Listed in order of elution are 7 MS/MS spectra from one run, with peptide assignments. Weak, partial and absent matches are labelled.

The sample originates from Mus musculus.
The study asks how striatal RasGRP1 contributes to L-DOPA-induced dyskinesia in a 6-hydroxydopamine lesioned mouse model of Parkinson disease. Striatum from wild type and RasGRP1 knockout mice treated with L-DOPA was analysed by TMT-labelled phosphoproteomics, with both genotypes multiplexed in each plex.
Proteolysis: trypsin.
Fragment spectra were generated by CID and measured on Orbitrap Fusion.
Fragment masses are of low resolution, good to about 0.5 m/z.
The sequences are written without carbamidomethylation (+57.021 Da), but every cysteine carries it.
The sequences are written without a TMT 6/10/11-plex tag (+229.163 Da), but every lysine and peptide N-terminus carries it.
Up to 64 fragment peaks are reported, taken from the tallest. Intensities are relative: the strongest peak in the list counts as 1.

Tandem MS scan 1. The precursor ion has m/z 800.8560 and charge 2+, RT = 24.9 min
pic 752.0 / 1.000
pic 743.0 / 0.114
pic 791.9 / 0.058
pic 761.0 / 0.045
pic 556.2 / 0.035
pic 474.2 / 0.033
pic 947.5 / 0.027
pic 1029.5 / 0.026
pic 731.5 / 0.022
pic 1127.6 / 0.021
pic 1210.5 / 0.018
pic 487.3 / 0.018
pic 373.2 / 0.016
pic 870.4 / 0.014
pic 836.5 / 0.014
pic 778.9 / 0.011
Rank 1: QES[+79.9663]SEQETPTR
P(correct): 95%
Could also be: none close
Chemical formula: C58[13C]4H103N17[15N]O29P; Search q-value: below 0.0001
Interpreted peaks:
pic 752.0 / 1.000 (parent-H3PO4^2+)
pic 743.0 / 0.114 (unassigned)
pic 791.9 / 0.058 (parent-H2O^2+)
pic 761.0 / 0.045 (unassigned)
pic 556.2 / 0.035 (b3-H3PO4)
pic 474.2 / 0.033 (unassigned)
pic 947.5 / 0.027 (y8)
pic 1029.5 / 0.026 (b7-H3PO4)
pic 731.5 / 0.022 (y6)
pic 1127.6 / 0.021 (b7)
pic 1210.5 / 0.018 (b8-H2O)
pic 487.3 / 0.018 (b2)
pic 373.2 / 0.016 (y3)
pic 870.4 / 0.014 (b5)
pic 836.5 / 0.014 (unassigned)
pic 778.9 / 0.011 (unassigned)

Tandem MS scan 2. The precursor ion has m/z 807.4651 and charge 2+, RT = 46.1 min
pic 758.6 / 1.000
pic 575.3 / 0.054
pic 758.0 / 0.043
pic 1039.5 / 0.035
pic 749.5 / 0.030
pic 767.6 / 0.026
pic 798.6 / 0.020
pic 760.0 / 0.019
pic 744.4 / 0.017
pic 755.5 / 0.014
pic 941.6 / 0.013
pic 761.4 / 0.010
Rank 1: KVS[+79.9663]ADGAAK
P(correct): 90%
Could also be: none close
Chemical formula: C59[13C]12H124N14[15N]3O22P; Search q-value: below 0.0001
Interpreted peaks:
pic 758.6 / 1.000 (parent-H3PO4^2+)
pic 575.3 / 0.054 (y4)
pic 758.0 / 0.043 (unassigned)
pic 1039.5 / 0.035 (b5)
pic 749.5 / 0.030 (unassigned)
pic 767.6 / 0.026 (unassigned)
pic 798.6 / 0.020 (parent-H2O^2+)
pic 760.0 / 0.019 (unassigned)
pic 744.4 / 0.017 (unassigned)
pic 755.5 / 0.014 (b3-H3PO4)
pic 941.6 / 0.013 (b5-H3PO4)
pic 761.4 / 0.010 (unassigned)

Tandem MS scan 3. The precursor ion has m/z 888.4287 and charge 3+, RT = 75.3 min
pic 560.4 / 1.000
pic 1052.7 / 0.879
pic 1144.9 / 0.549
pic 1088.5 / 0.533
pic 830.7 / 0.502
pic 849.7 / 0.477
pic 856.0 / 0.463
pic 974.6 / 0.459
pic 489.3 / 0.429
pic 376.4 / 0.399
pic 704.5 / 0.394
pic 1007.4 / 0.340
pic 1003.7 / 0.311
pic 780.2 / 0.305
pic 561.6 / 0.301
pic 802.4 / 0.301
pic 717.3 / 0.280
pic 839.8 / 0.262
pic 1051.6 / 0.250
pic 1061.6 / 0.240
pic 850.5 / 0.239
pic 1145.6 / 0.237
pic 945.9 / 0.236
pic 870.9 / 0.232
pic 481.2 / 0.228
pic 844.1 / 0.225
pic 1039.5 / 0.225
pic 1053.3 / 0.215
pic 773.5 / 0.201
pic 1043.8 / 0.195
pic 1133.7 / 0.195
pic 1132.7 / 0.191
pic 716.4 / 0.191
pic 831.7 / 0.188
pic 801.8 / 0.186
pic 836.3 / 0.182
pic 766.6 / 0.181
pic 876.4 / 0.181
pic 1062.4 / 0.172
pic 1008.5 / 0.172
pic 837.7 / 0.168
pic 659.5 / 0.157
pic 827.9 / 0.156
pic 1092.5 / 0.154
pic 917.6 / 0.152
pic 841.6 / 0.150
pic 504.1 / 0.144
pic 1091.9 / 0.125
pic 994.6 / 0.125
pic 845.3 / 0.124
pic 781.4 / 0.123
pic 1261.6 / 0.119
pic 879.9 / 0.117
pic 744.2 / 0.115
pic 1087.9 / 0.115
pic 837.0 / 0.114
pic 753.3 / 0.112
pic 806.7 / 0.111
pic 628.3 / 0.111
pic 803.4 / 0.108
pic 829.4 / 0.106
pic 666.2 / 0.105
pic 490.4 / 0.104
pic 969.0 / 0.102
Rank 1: NHPGSDTS[+79.9663]PEAEASSGGGGVALK
P(correct): 70%
Could also be: NHPGSDT[+79.9663]SPEAEASSGGGGVALK - 15%; NHPGS[+79.9663]DTSPEAEASSGGGGVALK - 10%
Interpreted peaks for the first candidate:
pic 560.4 / 1.000 (y3)
pic 1052.7 / 0.879 (b20^2+)
pic 1144.9 / 0.549 (b22^2+)
pic 1088.5 / 0.533 (unassigned)
pic 830.7 / 0.502 (y7)
pic 849.7 / 0.477 (unassigned)
pic 856.0 / 0.463 (parent-H3PO4^3+)
pic 974.6 / 0.459 (y9)
pic 489.3 / 0.429 (y2)
pic 376.4 / 0.399 (y1)
pic 704.5 / 0.394 (unassigned)
pic 1007.4 / 0.340 (b8-H3PO4)
pic 1003.7 / 0.311 (unassigned)
pic 780.2 / 0.305 (y15^2+)
pic 561.6 / 0.301 (unassigned)
pic 802.4 / 0.301 (unassigned)
pic 717.3 / 0.280 (b12-H3PO4^2+)
pic 839.8 / 0.262 (b15-H3PO4^2+)
pic 1051.6 / 0.250 (unassigned)
pic 1061.6 / 0.240 (y10)
pic 850.5 / 0.239 (unassigned)
pic 1145.6 / 0.237 (unassigned)
pic 945.9 / 0.236 (b17^2+)
pic 870.9 / 0.232 (unassigned)
pic 481.2 / 0.228 (b2)
pic 844.1 / 0.225 (unassigned)
pic 1039.5 / 0.225 (unassigned)
pic 1053.3 / 0.215 (unassigned)
pic 773.5 / 0.201 (y6)
pic 1043.8 / 0.195 (unassigned)
pic 1133.7 / 0.195 (unassigned)
pic 1132.7 / 0.191 (y11)
pic 716.4 / 0.191 (y5)
pic 831.7 / 0.188 (y7 isotope)
pic 801.8 / 0.186 (b13^2+)
pic 836.3 / 0.182 (unassigned)
pic 766.6 / 0.181 (b12^2+)
pic 876.4 / 0.181 (unassigned)
pic 1062.4 / 0.172 (y10 isotope)
pic 1008.5 / 0.172 (b8-H3PO4 isotope)
pic 837.7 / 0.168 (unassigned)
pic 659.5 / 0.157 (y4)
pic 827.9 / 0.156 (unassigned)
pic 1092.5 / 0.154 (y21^2+)
pic 917.6 / 0.152 (b16^2+)
pic 841.6 / 0.150 (unassigned)
pic 504.1 / 0.144 (unassigned)
pic 1091.9 / 0.125 (unassigned)
pic 994.6 / 0.125 (unassigned)
pic 845.3 / 0.124 (unassigned)
pic 781.4 / 0.123 (unassigned)
pic 1261.6 / 0.119 (y12)
pic 879.9 / 0.117 (b15-H2O^2+)
pic 744.2 / 0.115 (unassigned)
pic 1087.9 / 0.115 (b21^2+)
pic 837.0 / 0.114 (unassigned)
pic 753.3 / 0.112 (unassigned)
pic 806.7 / 0.111 (unassigned)
pic 628.3 / 0.111 (unassigned)
pic 803.4 / 0.108 (unassigned)
pic 829.4 / 0.106 (unassigned)
pic 666.2 / 0.105 (unassigned)
pic 490.4 / 0.104 (y2 isotope)
pic 969.0 / 0.102 (unassigned)

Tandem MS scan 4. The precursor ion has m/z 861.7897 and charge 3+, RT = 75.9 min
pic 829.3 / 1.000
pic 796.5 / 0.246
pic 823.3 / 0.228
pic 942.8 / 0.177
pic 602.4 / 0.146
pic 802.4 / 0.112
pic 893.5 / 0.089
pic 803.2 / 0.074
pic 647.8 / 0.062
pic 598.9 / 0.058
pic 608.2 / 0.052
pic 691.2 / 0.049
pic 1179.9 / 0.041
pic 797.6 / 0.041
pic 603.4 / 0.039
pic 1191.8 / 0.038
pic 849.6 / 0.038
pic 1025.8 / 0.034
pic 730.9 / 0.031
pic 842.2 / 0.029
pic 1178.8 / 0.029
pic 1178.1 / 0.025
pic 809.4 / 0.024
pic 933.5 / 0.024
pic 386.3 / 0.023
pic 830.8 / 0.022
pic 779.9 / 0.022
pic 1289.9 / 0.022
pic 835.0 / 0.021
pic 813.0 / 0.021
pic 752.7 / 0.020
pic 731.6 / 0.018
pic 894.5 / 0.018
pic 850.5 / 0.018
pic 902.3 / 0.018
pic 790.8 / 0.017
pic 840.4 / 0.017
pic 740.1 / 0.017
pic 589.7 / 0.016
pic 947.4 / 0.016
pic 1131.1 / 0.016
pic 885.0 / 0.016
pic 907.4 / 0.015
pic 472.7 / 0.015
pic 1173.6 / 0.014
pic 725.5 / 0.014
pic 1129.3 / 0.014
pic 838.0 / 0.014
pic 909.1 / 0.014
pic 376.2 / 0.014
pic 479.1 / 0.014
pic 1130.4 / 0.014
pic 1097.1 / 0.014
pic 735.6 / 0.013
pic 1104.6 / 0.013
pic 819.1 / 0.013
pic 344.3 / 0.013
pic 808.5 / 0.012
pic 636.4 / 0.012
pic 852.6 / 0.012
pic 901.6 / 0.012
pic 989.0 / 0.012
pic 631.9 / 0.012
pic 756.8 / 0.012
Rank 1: RLPSSPASPS[+79.9663]PKGT[+79.9663]PEK
P(correct): 90%
Could also be: none close
Chemical formula: C99[13C]12H188N25[15N]3O37P2
Interpreted peaks:
pic 829.3 / 1.000 (parent-H3PO4^3+)
pic 796.5 / 0.246 (unassigned)
pic 823.3 / 0.228 (y10^2+ or y5-NH3)
pic 942.8 / 0.177 (b14-H3PO4^2+)
pic 602.4 / 0.146 (y3)
pic 802.4 / 0.112 (unassigned)
pic 893.5 / 0.089 (unassigned)
pic 803.2 / 0.074 (unassigned)
pic 647.8 / 0.062 (unassigned)
pic 598.9 / 0.058 (y7-H3PO4^2+)
pic 608.2 / 0.052 (unassigned)
pic 691.2 / 0.049 (unassigned)
pic 1179.9 / 0.041 (unassigned)
pic 797.6 / 0.041 (unassigned)
pic 603.4 / 0.039 (y3 isotope)
pic 1191.8 / 0.038 (b10-H3PO4)
pic 849.6 / 0.038 (b6-H2O)
pic 1025.8 / 0.034 (b8)
pic 730.9 / 0.031 (unassigned)
pic 842.2 / 0.029 (unassigned)
pic 1178.8 / 0.029 (unassigned)
pic 1178.1 / 0.025 (unassigned)
pic 809.4 / 0.024 (unassigned)
pic 933.5 / 0.024 (unassigned)
pic 386.3 / 0.023 (b1)
pic 830.8 / 0.022 (unassigned)
pic 779.9 / 0.022 (y9^2+)
pic 1289.9 / 0.022 (b10)
pic 835.0 / 0.021 (unassigned)
pic 813.0 / 0.021 (unassigned)
pic 752.7 / 0.020 (unassigned)
pic 731.6 / 0.018 (unassigned)
pic 894.5 / 0.018 (unassigned)
pic 850.5 / 0.018 (b6-H2O isotope)
pic 902.3 / 0.018 (unassigned)
pic 790.8 / 0.017 (unassigned)
pic 840.4 / 0.017 (unassigned)
pic 740.1 / 0.017 (unassigned)
pic 589.7 / 0.016 (unassigned)
pic 947.4 / 0.016 (unassigned)
pic 1131.1 / 0.016 (unassigned)
pic 885.0 / 0.016 (unassigned)
pic 907.4 / 0.015 (unassigned)
pic 472.7 / 0.015 (unassigned)
pic 1173.6 / 0.014 (unassigned)
pic 725.5 / 0.014 (unassigned)
pic 1129.3 / 0.014 (unassigned)
pic 838.0 / 0.014 (unassigned)
pic 909.1 / 0.014 (unassigned)
pic 376.2 / 0.014 (unassigned)
pic 479.1 / 0.014 (unassigned)
pic 1130.4 / 0.014 (unassigned)
pic 1097.1 / 0.014 (unassigned)
pic 735.6 / 0.013 (unassigned)
pic 1104.6 / 0.013 (unassigned)
pic 819.1 / 0.013 (unassigned)
pic 344.3 / 0.013 (unassigned)
pic 808.5 / 0.012 (unassigned)
pic 636.4 / 0.012 (unassigned)
pic 852.6 / 0.012 (unassigned)
pic 901.6 / 0.012 (unassigned)
pic 989.0 / 0.012 (unassigned)
pic 631.9 / 0.012 (unassigned)
pic 756.8 / 0.012 (unassigned)

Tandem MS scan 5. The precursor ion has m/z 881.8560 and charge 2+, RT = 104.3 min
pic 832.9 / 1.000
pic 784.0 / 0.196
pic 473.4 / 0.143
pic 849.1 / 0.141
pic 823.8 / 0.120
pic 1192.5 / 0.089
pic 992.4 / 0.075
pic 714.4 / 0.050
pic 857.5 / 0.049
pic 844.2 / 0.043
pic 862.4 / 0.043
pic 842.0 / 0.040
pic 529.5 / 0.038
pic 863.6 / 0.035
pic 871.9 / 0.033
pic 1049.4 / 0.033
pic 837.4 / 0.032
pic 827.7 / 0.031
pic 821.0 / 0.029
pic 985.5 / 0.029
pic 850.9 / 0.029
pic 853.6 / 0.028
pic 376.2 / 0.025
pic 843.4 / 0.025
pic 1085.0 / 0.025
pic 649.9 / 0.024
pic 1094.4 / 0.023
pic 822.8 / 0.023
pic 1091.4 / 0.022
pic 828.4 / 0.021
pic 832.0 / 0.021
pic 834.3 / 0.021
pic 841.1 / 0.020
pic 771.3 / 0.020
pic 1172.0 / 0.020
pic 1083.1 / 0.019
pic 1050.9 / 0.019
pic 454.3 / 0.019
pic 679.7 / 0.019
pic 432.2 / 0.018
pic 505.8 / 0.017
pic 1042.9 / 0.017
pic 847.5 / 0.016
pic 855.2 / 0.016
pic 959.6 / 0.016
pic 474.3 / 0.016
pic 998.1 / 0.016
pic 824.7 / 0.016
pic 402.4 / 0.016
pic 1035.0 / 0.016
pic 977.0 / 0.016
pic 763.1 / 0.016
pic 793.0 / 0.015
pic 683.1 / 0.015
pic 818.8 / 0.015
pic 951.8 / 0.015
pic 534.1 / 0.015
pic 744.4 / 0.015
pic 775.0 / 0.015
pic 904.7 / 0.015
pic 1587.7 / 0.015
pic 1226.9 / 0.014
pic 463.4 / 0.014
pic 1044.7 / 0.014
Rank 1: SDS[+79.9663]DYDMS[+79.9663]PK
P(correct): 80%
Could also be: S[+79.9663]DSDYDMS[+79.9663]PK - 15%
Interpreted peaks for the first candidate:
pic 832.9 / 1.000 (parent-H3PO4^2+)
pic 784.0 / 0.196 (unassigned)
pic 473.4 / 0.143 (y2)
pic 849.1 / 0.141 (unassigned)
pic 823.8 / 0.120 (unassigned)
pic 1192.5 / 0.089 (b8-H3PO4)
pic 992.4 / 0.075 (b6)
pic 714.4 / 0.050 (b4)
pic 857.5 / 0.049 (unassigned)
pic 844.2 / 0.043 (unassigned)
pic 862.4 / 0.043 (unassigned)
pic 842.0 / 0.040 (unassigned)
pic 529.5 / 0.038 (unassigned)
pic 863.6 / 0.035 (unassigned)
pic 871.9 / 0.033 (unassigned)
pic 1049.4 / 0.033 (y6)
pic 837.4 / 0.032 (unassigned)
pic 827.7 / 0.031 (unassigned)
pic 821.0 / 0.029 (unassigned)
pic 985.5 / 0.029 (unassigned)
pic 850.9 / 0.029 (unassigned)
pic 853.6 / 0.028 (unassigned)
pic 376.2 / 0.025 (y1)
pic 843.4 / 0.025 (unassigned)
pic 1085.0 / 0.025 (unassigned)
pic 649.9 / 0.024 (unassigned)
pic 1094.4 / 0.023 (unassigned)
pic 822.8 / 0.023 (unassigned)
pic 1091.4 / 0.022 (unassigned)
pic 828.4 / 0.021 (unassigned)
pic 832.0 / 0.021 (unassigned)
pic 834.3 / 0.021 (unassigned)
pic 841.1 / 0.020 (unassigned)
pic 771.3 / 0.020 (y4)
pic 1172.0 / 0.020 (unassigned)
pic 1083.1 / 0.019 (unassigned)
pic 1050.9 / 0.019 (unassigned)
pic 454.3 / 0.019 (unassigned)
pic 679.7 / 0.019 (unassigned)
pic 432.2 / 0.018 (unassigned)
pic 505.8 / 0.017 (unassigned)
pic 1042.9 / 0.017 (unassigned)
pic 847.5 / 0.016 (unassigned)
pic 855.2 / 0.016 (unassigned)
pic 959.6 / 0.016 (unassigned)
pic 474.3 / 0.016 (y2 isotope)
pic 998.1 / 0.016 (unassigned)
pic 824.7 / 0.016 (unassigned)
pic 402.4 / 0.016 (unassigned)
pic 1035.0 / 0.016 (unassigned)
pic 977.0 / 0.016 (unassigned)
pic 763.1 / 0.016 (unassigned)
pic 793.0 / 0.015 (unassigned)
pic 683.1 / 0.015 (unassigned)
pic 818.8 / 0.015 (unassigned)
pic 951.8 / 0.015 (unassigned)
pic 534.1 / 0.015 (unassigned)
pic 744.4 / 0.015 (unassigned)
pic 775.0 / 0.015 (unassigned)
pic 904.7 / 0.015 (unassigned)
pic 1587.7 / 0.015 (unassigned)
pic 1226.9 / 0.014 (unassigned)
pic 463.4 / 0.014 (unassigned)
pic 1044.7 / 0.014 (unassigned)

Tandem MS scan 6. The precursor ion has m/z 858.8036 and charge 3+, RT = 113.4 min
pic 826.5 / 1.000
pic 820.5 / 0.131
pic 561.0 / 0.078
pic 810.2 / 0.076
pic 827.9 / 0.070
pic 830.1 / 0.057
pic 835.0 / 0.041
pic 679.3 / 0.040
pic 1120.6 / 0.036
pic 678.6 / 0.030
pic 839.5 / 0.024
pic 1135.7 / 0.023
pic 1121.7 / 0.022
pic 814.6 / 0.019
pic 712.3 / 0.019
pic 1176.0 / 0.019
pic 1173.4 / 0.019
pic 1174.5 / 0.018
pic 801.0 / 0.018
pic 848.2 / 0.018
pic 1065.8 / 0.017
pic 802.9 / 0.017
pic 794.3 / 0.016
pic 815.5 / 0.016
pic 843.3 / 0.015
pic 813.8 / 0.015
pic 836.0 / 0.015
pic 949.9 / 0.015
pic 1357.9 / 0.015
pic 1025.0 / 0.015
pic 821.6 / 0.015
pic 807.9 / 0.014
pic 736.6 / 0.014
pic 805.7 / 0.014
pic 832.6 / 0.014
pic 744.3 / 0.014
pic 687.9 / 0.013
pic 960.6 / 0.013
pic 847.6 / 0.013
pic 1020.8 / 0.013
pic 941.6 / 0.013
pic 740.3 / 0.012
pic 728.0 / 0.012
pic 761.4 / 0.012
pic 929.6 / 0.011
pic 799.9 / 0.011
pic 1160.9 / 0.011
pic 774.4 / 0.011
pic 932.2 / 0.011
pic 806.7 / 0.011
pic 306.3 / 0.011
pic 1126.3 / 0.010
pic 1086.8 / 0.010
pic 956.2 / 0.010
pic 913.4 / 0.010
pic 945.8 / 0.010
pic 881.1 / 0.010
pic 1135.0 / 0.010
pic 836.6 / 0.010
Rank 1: AAYLKDGS[+79.9663]KEPIVEMR
P(correct): 85%
Could also be: none close
Chemical formula: C103[13C]12H192N24[15N]3O34PS; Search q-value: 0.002
Interpreted peaks:
pic 826.5 / 1.000 (parent-H3PO4^3+)
pic 820.5 / 0.131 (unassigned)
pic 561.0 / 0.078 (b6^2+)
pic 810.2 / 0.076 (unassigned)
pic 827.9 / 0.070 (unassigned)
pic 830.1 / 0.057 (unassigned)
pic 835.0 / 0.041 (unassigned)
pic 679.3 / 0.040 (y10-H3PO4^2+)
pic 1120.6 / 0.036 (b6)
pic 678.6 / 0.030 (unassigned)
pic 839.5 / 0.024 (unassigned)
pic 1135.7 / 0.023 (unassigned)
pic 1121.7 / 0.022 (b6 isotope)
pic 814.6 / 0.019 (unassigned)
pic 712.3 / 0.019 (unassigned)
pic 1176.0 / 0.019 (unassigned)
pic 1173.4 / 0.019 (unassigned)
pic 1174.5 / 0.018 (unassigned)
pic 801.0 / 0.018 (unassigned)
pic 848.2 / 0.018 (unassigned)
pic 1065.8 / 0.017 (unassigned)
pic 802.9 / 0.017 (unassigned)
pic 794.3 / 0.016 (unassigned)
pic 815.5 / 0.016 (unassigned)
pic 843.3 / 0.015 (unassigned)
pic 813.8 / 0.015 (unassigned)
pic 836.0 / 0.015 (unassigned)
pic 949.9 / 0.015 (unassigned)
pic 1357.9 / 0.015 (unassigned)
pic 1025.0 / 0.015 (unassigned)
pic 821.6 / 0.015 (unassigned)
pic 807.9 / 0.014 (unassigned)
pic 736.6 / 0.014 (unassigned)
pic 805.7 / 0.014 (unassigned)
pic 832.6 / 0.014 (unassigned)
pic 744.3 / 0.014 (unassigned)
pic 687.9 / 0.013 (unassigned)
pic 960.6 / 0.013 (unassigned)
pic 847.6 / 0.013 (unassigned)
pic 1020.8 / 0.013 (unassigned)
pic 941.6 / 0.013 (unassigned)
pic 740.3 / 0.012 (unassigned)
pic 728.0 / 0.012 (unassigned)
pic 761.4 / 0.012 (unassigned)
pic 929.6 / 0.011 (unassigned)
pic 799.9 / 0.011 (unassigned)
pic 1160.9 / 0.011 (unassigned)
pic 774.4 / 0.011 (unassigned)
pic 932.2 / 0.011 (unassigned)
pic 806.7 / 0.011 (unassigned)
pic 306.3 / 0.011 (unassigned)
pic 1126.3 / 0.010 (unassigned)
pic 1086.8 / 0.010 (unassigned)
pic 956.2 / 0.010 (unassigned)
pic 913.4 / 0.010 (unassigned)
pic 945.8 / 0.010 (unassigned)
pic 881.1 / 0.010 (unassigned)
pic 1135.0 / 0.010 (unassigned)
pic 836.6 / 0.010 (unassigned)

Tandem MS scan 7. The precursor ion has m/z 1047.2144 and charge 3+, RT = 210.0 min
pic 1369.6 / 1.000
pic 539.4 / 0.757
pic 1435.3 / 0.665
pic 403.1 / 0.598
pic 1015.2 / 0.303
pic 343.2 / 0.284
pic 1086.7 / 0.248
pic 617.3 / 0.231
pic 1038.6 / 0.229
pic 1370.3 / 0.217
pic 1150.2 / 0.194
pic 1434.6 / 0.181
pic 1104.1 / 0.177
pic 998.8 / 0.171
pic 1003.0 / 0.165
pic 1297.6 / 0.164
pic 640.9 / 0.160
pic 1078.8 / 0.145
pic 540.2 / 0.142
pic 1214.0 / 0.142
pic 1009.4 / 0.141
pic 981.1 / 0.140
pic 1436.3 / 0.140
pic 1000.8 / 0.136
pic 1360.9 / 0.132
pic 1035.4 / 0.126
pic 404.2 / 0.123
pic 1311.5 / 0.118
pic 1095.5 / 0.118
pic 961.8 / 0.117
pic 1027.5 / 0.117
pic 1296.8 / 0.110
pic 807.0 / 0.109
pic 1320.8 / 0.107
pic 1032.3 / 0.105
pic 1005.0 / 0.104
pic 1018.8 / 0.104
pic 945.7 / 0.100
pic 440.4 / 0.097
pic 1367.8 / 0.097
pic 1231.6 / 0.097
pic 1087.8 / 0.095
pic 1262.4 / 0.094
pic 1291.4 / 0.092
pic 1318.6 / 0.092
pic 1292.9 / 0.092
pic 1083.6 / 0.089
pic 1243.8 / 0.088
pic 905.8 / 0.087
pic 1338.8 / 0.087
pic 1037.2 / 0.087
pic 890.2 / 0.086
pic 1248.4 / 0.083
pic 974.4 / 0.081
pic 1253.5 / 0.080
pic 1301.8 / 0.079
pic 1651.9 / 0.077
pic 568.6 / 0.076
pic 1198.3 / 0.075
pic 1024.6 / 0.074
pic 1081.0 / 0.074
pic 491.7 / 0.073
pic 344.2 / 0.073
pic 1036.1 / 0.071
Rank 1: IPVPSS[+79.9663]PVPIATIDLVQQQTEDVMPR
P(correct): 70%
Could also be: IPVPS[+79.9663]SPVPIATIDLVQQQTEDVMPR - 20%
Interpreted peaks for the first candidate:
pic 1369.6 / 1.000 (b23^2+)
pic 539.4 / 0.757 (b3)
pic 1435.3 / 0.665 (unassigned)
pic 403.1 / 0.598 (y3)
pic 1015.2 / 0.303 (unassigned)
pic 343.2 / 0.284 (b1)
pic 1086.7 / 0.248 (b8)
pic 617.3 / 0.231 (y5)
pic 1038.6 / 0.229 (unassigned)
pic 1370.3 / 0.217 (unassigned)
pic 1150.2 / 0.194 (unassigned)
pic 1434.6 / 0.181 (b25-H3PO4^2+ or b24^2+)
pic 1104.1 / 0.177 (unassigned)
pic 998.8 / 0.171 (unassigned)
pic 1003.0 / 0.165 (unassigned)
pic 1297.6 / 0.164 (unassigned)
pic 640.9 / 0.160 (unassigned)
pic 1078.8 / 0.145 (unassigned)
pic 540.2 / 0.142 (b3 isotope)
pic 1214.0 / 0.142 (unassigned)
pic 1009.4 / 0.141 (unassigned)
pic 981.1 / 0.140 (unassigned)
pic 1436.3 / 0.140 (unassigned)
pic 1000.8 / 0.136 (unassigned)
pic 1360.9 / 0.132 (unassigned)
pic 1035.4 / 0.126 (unassigned)
pic 404.2 / 0.123 (y3 isotope)
pic 1311.5 / 0.118 (unassigned)
pic 1095.5 / 0.118 (unassigned)
pic 961.8 / 0.117 (unassigned)
pic 1027.5 / 0.117 (y18^2+)
pic 1296.8 / 0.110 (b10)
pic 807.0 / 0.109 (unassigned)
pic 1320.8 / 0.107 (unassigned)
pic 1032.3 / 0.105 (unassigned)
pic 1005.0 / 0.104 (unassigned)
pic 1018.8 / 0.104 (unassigned)
pic 945.7 / 0.100 (unassigned)
pic 440.4 / 0.097 (b2)
pic 1367.8 / 0.097 (b11)
pic 1231.6 / 0.097 (y10)
pic 1087.8 / 0.095 (b8 isotope)
pic 1262.4 / 0.094 (b21^2+)
pic 1291.4 / 0.092 (unassigned)
pic 1318.6 / 0.092 (unassigned)
pic 1292.9 / 0.092 (unassigned)
pic 1083.6 / 0.089 (b18^2+)
pic 1243.8 / 0.088 (y22-H2O^2+)
pic 905.8 / 0.087 (b15^2+)
pic 1338.8 / 0.087 (unassigned)
pic 1037.2 / 0.087 (unassigned)
pic 890.2 / 0.086 (unassigned)
pic 1248.4 / 0.083 (unassigned)
pic 974.4 / 0.081 (unassigned)
pic 1253.5 / 0.080 (unassigned)
pic 1301.8 / 0.079 (y24-H3PO4^2+)
pic 1651.9 / 0.077 (unassigned)
pic 568.6 / 0.076 (unassigned)
pic 1198.3 / 0.075 (unassigned)
pic 1024.6 / 0.074 (unassigned)
pic 1081.0 / 0.074 (unassigned)
pic 491.7 / 0.073 (unassigned)
pic 344.2 / 0.073 (unassigned)
pic 1036.1 / 0.071 (unassigned)